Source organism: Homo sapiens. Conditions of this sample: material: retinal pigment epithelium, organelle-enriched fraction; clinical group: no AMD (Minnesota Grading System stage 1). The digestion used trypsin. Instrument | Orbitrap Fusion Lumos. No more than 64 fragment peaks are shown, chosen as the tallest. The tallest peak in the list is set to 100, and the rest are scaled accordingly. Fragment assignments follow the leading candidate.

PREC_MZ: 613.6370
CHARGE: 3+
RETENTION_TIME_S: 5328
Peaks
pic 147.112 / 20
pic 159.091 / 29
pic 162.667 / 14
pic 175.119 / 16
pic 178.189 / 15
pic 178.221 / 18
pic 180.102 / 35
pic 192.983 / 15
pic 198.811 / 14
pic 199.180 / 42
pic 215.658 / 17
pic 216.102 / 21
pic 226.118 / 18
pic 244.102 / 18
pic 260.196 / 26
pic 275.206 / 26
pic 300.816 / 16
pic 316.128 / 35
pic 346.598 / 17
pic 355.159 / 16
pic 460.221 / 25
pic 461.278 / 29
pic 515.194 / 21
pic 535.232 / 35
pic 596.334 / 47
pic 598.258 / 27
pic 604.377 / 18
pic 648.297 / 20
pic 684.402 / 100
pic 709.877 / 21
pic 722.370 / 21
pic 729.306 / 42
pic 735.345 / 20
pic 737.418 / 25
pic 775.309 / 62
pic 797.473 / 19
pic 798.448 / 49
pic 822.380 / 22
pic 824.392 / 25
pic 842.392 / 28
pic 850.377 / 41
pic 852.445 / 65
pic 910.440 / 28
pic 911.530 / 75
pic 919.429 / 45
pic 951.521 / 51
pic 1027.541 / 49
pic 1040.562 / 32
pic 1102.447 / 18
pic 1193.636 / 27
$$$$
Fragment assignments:
147.112,y1
275.206,y2
355.159,internal-PQE
515.194,internal-C(cam)PQE
709.877,y12(2+)
737.418,y6
775.309,b6
824.392,b7-CH4SO
852.445,y7
951.521,y8
1193.636,y10
Assignment: LM(ox)C(cam)PQEIVDYIADKK (very strong, 99%)
Monoisotopic mass: 1837.8954 Da
Mass error: -3.4 ppm
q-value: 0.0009
Taxon: Homo sapiens